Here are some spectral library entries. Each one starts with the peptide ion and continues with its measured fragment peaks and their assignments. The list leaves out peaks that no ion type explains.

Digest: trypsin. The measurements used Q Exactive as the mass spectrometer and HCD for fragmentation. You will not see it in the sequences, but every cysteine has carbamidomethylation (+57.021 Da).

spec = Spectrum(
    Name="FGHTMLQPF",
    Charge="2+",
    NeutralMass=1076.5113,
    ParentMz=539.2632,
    peak_mz=[101.071, 104.053, 110.071, 120.081, 166.086, 167.092, 195.087, 205.100, 221.103, 233.094, 239.113, 242.149, 263.138, 278.124, 296.135, 324.145, 342.155, 370.154, 373.187, 425.192, 427.175, 443.202, 556.233, 574.242, 659.332, 669.316, 687.326, 787.390, 797.375, 815.385],
    rel_int=[6, 3, 48, 22, 7, 6, 10, 2, 6, 3, 9, 2, 100, 5, 5, 5, 10, 2, 3, 9, 2, 8, 6, 7, 3, 6, 8, 3, 10, 22],
    ion=["Imm-Q", "Imm-M", "Imm-H", "Imm-F", "y1", "int(GH-CO)", "int(GH)", "int(TM-CO)", "int(HT-H2O)", "int(TM)", "int(HT)", "int(LQ)", "y2", "int(GHT-H2O)", "int(GHT)", "b3-H2O", "b3", "int(HTM)", "y3-H2O", "b4-H2O", "int(GHTM)", "b4", "b5-H2O", "b5", "a6", "b6-H2O", "b6", "a7", "b7-H2O", "b7"]
)
Confidence in the match: 99%

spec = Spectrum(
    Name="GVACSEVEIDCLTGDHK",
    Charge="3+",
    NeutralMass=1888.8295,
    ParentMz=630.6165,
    peak_mz=[102.055, 110.071, 129.102, 130.086, 133.043, 147.113, 157.097, 189.087, 197.128, 199.071, 201.123, 204.079, 215.138, 217.082, 228.134, 229.118, 230.059, 232.075, 248.069, 253.092, 266.161, 276.064, 284.171, 298.139, 316.150, 359.100, 377.112, 445.192, 456.220, 557.266, 643.806, 670.352, 708.326, 751.842, 830.381, 831.857, 867.375, 945.407, 1058.494, 1187.532],
    rel_int=[10, 43, 100, 7, 15, 7, 32, 8, 5, 5, 21, 5, 4, 19, 9, 10, 4, 13, 6, 4, 8, 5, 15, 5, 6, 7, 8, 4, 6, 9, 4, 4, 4, 18, 7, 10, 20, 12, 5, 8],
    ion=["Imm-E", "Imm-H", "a2", "y1-NH3", "Imm-C(cam)", "y1", "b2", "int(SE-CO)", "int(LT-H2O)", "int(SE-H2O)", "int(EV-CO)", "int(AC-CO)", "int(LT)", "int(SE)", "b3", "int(EV)", "int(CS-H2O)", "int(AC)", "int(CS)", "int(DH)", "y2-H2O", "int(DC)", "y2", "int(SEV-H2O)", "int(SEV)", "int(CSE-H2O)", "int(CSE)", "int(SEVE)", "y4", "y5", "y11^2", "y6", "y12^2", "y13^2", "y7", "y14^2", "y15^2", "y8", "y9", "y10"]
)
Confidence in the match: 99%